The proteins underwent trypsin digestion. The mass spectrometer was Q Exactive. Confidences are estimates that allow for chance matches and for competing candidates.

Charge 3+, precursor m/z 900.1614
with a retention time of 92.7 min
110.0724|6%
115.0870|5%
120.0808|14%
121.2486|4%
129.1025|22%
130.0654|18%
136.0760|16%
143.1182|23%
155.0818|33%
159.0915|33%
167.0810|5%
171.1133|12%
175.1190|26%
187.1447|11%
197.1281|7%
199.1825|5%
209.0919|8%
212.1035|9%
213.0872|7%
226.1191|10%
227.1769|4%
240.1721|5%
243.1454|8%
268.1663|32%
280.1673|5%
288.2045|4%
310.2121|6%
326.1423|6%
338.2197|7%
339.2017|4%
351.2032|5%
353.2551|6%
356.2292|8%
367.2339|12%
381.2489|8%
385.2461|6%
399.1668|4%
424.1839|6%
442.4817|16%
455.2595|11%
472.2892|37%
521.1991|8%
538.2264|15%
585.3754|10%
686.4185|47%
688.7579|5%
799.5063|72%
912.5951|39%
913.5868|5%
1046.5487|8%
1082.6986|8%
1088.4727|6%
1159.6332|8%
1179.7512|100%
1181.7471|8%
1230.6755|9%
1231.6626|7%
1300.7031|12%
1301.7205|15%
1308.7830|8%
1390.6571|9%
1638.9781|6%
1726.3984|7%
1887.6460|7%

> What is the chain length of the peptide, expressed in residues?
Number of residues: 24.

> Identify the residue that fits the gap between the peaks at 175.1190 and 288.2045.
The separation is 113.0855, consistent with leucine or isoleucine (L/I) at residue mass 113.0841.

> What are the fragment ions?
y11 1179.75
y7 799.51
y6 686.42
y8 912.60
y4 472.29
internal PG 155.08
imm W 159.09
internal PGI 268.17
y1 175.12
internal GI-28 143.12
internal PDPNN 538.23
internal GI 171.11
y4-17 455.26
y5 585.38
b2-17 226.12
internal PN 212.10
b12 1390.66
b2 243.15
b3 356.23
y12 1308.78
internal PGII 381.25
y10 1082.70
b3-18 338.22
internal PD 213.09
internal PDPN 424.18
internal II-28 199.18
internal II 227.18
b3-17 339.20
y2 288.20
internal PDW 399.17

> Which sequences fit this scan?
NKLPDPNNPDWVEPGIILTIPSLR [0.98]